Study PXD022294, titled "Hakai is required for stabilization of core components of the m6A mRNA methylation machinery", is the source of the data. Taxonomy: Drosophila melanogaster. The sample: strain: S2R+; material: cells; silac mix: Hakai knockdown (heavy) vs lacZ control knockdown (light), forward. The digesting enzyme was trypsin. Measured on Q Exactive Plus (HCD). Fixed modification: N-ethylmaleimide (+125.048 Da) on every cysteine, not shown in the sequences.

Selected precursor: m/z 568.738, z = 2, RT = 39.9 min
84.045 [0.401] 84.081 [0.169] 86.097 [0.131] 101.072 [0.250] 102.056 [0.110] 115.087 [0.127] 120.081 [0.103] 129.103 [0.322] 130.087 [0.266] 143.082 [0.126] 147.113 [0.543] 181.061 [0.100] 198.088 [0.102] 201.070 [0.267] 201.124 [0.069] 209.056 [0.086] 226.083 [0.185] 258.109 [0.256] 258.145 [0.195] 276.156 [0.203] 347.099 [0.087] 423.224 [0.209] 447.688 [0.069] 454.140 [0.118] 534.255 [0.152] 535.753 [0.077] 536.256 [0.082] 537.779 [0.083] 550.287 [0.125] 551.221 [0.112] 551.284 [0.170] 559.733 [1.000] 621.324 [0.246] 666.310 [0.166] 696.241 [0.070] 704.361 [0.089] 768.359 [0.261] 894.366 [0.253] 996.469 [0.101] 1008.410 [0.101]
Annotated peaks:
- 147.113: y_1 +K
- 276.156: y_2 +E
- 423.224: y_3 +F
- 551.284: y_4 +Q
- 666.310: y_5 +D
- 894.366: y_6 +C
- 447.688: y_6(2+)
- 1008.410: y_7 +N
- 129.103: y_1-18
- 130.087: y_1-17
- 258.145: y_2-18
- 534.255: y_4-17
- 226.083: b_2-17
- 454.140: b_3-17
- 696.241: b_5-18
- 101.072: a_1
- 559.733: p-18(2+)
- 84.045: E-18 immonium
- 84.081: K-17 immonium
- 102.056: E immonium
- 120.081: F immonium
Peptide candidates:
1. QNCDQFEK, probability 99%
PTMs: only the fixed ones; Calculated mass: 1135.4604 Da; Bond coverage: 7 of 7; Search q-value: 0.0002; Precursor neutral mass: 1135.461 Da; Order not shown by the fragments: none